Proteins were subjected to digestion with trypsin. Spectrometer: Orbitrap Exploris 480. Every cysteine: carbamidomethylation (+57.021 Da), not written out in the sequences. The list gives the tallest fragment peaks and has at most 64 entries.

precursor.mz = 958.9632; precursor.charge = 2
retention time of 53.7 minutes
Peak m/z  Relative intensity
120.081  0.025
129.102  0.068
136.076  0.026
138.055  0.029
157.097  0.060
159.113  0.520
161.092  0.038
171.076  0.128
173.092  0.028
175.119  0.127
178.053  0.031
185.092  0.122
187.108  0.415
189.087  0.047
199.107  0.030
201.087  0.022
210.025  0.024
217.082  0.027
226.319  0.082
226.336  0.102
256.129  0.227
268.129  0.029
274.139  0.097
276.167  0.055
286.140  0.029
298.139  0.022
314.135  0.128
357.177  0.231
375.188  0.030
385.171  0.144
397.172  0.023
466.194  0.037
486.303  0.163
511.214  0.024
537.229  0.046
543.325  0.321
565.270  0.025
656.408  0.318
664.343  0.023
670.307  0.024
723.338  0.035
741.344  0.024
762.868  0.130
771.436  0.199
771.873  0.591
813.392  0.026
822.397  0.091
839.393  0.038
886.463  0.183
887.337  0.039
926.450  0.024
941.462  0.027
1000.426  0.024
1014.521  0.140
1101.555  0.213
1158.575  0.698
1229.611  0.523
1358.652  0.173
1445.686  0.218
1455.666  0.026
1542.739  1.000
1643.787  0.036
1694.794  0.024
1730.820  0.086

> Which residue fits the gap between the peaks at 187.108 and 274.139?
Subtraction gives 87.031, which matches the residue mass of serine (S) (87.032).

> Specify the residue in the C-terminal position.
Arginine, symbol R.

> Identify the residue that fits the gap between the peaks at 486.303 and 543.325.
The two peaks differ by 57.022; this matches glycine (G), residue mass 57.021.

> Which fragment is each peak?
m/z 157.097: int. PS-CO
m/z 159.113: a2
m/z 161.092: int. ST-CO
m/z 171.076: int. ST-H2O
m/z 173.092: int. EA-CO
m/z 175.119: y1
m/z 185.092: int. PS
m/z 187.108: b2
m/z 189.087: int. ST
m/z 199.107: int. TP
m/z 201.087: int. EA
m/z 217.082: int. SE
m/z 256.129: b3-H2O
m/z 268.129: int. STP-H2O
m/z 274.139: b3
m/z 276.167: y2
m/z 286.140: int. STP
m/z 314.135: int. PSE
m/z 357.177: b4-H2O
m/z 375.188: b4
m/z 385.171: int. PSEA
m/z 486.303: y4
m/z 543.325: y5
m/z 656.408: y6
m/z 670.307: b7-H2O
m/z 741.344: b8-H2O
m/z 762.868: y15-H2O++
m/z 771.436: y7
m/z 771.873: y15++
m/z 813.392: y16-H2O++
m/z 822.397: y16++
m/z 886.463: y8
m/z 1014.521: y9
m/z 1101.555: y10
m/z 1158.575: y11
m/z 1229.611: y12
m/z 1358.652: y13
m/z 1445.686: y14
m/z 1542.739: y15
m/z 1643.787: y16
m/z 1730.820: y17

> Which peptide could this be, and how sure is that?
SVSTPSEAGSQDDLGPLTR - 99%

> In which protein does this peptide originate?
Cytoplasmic dynein 1 intermediate chain 1 (Dync1i1, Q63100), residues 102 to 120 (other genes whose proteins hold it: 1).